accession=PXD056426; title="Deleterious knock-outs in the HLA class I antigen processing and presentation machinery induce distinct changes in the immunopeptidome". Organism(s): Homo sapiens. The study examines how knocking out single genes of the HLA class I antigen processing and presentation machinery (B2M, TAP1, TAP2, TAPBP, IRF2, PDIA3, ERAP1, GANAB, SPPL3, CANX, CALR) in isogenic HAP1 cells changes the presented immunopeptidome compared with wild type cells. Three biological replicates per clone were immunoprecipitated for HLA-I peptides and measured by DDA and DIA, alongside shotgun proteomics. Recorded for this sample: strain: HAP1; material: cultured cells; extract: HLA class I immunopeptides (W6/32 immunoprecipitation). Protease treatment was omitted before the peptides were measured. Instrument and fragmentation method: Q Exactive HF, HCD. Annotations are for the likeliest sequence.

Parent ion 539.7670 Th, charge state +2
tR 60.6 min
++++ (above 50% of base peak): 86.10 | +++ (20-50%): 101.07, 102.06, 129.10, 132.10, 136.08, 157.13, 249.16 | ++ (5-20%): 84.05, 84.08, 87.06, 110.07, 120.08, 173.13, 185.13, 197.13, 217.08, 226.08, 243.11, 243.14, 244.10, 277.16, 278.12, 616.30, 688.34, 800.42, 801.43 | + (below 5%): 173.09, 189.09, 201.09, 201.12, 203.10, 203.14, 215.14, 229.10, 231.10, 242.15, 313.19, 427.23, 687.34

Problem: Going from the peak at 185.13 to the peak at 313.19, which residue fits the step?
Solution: Measured gap 128.06 versus residue mass 128.06: a match to glutamine (Q).

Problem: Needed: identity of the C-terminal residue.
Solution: Leucine or isoleucine [L/I].

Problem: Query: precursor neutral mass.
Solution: Take the m/z, subtract 1.00728, multiply what remains by 2, and you get 1077.519 Da.

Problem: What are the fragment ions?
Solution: 132.10 -> y(1), 185.13 -> b(2), 313.19 -> b(3), 427.23 -> b(4), 243.14 -> y(2)-H2O, 687.34 -> b(6)-NH3, 157.13 -> a(2), 226.08 -> internal-NE-H2O, 229.10 -> internal-NN, 242.15 -> internal-LQ, 243.11 -> internal-QN, 244.10 -> internal-NE, 278.12 -> internal-NY, 84.05 -> imm. E-H2O, 86.10 -> imm. L/I, 87.06 -> imm. N, 101.07 -> imm. Q, 102.06 -> imm. E, 136.08 -> imm. Y

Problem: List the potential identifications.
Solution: ALQNYNNEL
Confidence in the match: 99%

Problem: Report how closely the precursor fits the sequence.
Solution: Against the calculated m/z of 539.7618, the error is +9.6 ppm.

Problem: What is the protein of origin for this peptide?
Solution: Microtubule nucleation factor SSNA1 (SSNA1, O43805), residues 7 to 15.

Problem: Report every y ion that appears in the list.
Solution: y1.